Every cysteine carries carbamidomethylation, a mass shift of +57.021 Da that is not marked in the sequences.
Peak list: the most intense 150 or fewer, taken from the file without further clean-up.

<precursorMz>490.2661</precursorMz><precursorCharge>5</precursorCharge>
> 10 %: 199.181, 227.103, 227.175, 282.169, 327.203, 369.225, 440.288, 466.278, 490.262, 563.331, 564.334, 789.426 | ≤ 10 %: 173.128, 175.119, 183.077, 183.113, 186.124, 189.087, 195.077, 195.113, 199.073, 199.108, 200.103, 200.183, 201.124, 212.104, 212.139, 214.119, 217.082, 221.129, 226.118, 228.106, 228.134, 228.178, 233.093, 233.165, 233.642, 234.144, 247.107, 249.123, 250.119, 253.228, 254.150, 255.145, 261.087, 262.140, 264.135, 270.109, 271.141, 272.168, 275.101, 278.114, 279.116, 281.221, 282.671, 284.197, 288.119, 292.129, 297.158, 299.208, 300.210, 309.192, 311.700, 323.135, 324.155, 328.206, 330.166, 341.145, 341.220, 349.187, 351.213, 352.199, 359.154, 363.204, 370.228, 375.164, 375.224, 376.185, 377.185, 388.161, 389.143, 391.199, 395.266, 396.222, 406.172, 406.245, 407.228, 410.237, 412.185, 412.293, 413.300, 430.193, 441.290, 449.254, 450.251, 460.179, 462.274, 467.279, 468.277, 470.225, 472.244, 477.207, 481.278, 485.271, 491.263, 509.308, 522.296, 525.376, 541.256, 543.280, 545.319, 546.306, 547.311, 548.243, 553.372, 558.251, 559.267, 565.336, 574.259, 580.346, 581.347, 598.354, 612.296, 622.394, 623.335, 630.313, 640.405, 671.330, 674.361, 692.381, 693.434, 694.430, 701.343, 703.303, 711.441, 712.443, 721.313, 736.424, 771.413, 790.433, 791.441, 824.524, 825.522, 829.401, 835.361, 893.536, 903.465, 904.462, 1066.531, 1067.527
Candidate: ILGGVISAISEAAAQYNPEPPPPR
Conf.: 99%
PTMs: none
Calculated mass: 2446.2856 Da
Precursor mass error: +3.5 ppm
Intensity explained: 77%
Cleavages seen: 15 of 23
Protein match: Calpain small subunit 1 (CAPNS1, P04632)
Residues: 61-84
Measured neutral mass: 2446.294 Da
Ions assigned:
mz,ion
175.119,y1 +R
369.225,y3 +PP
466.278,y4 +P
233.642,y4^2
563.331,y5 +P
282.169,y5^2
789.426,y7 +PE
903.465,y8 +N
1066.531,y9 +Y
227.175,b2 +IL
284.197,b3 +G
341.220,b4 +G
440.288,b5 +V
553.372,b6 +I
640.405,b7 +S
711.441,b8 +A
824.524,b9 +I
255.145,y2-NH3
351.213,y3-H2O
352.199,y3-NH3
449.254,y4-NH3
546.306,y5-NH3
674.361,y6-H2O
771.413,y7-H2O
622.394,b7-H2O
693.434,b8-H2O
199.181,a2
412.293,a5
525.376,a6
490.262,prec^5
173.128,int IS-CO
183.113,int IS-H2O
189.087,int SE-CO
195.113,int PP
199.073,int SE-H2O
199.108,int PE-CO
200.103,int AQ
201.124,int IS
212.104,int NP
214.119,int GGV
217.082,int SE
227.103,int PE
228.134,int LGG
250.119,int YN-CO
264.135,int QY-CO
270.109,int SEA-H2O
271.141,int AAQ
278.114,int YN
288.119,int SEA
292.129,int QY
323.135,int NPE-H2O
324.155,int PEP
327.203,int LGGV
330.166,int ISE
341.145,int NPE
359.154,int SEAA
375.164,int YNP
406.172,int QYN
477.207,int AQYN
200.183,a2+i
228.106,int PE+i
228.178,b2+i
234.144,y4^2+i
279.116,int YN+i
282.671,y5^2+i
328.206,int LGGV+i
370.228,y3+i
413.300,a5+i
441.290,b5+i
467.279,y4+i
547.311,y5-NH3+i
564.334,y5+i
565.336,y5+2i
712.443,b8+i
790.433,y7+i
791.441,y7+2i
825.522,b9+i
904.462,y8+i
1067.527,y9+i

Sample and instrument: The analysed material came from Homo sapiens. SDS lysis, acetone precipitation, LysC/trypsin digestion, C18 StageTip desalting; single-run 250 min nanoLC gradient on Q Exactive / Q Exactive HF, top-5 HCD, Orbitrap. Conditions of this sample: material: cell line; strain: OVCAR5. Peptides were generated by digestion with trypsin. The spectra were recorded with HCD fragmentation.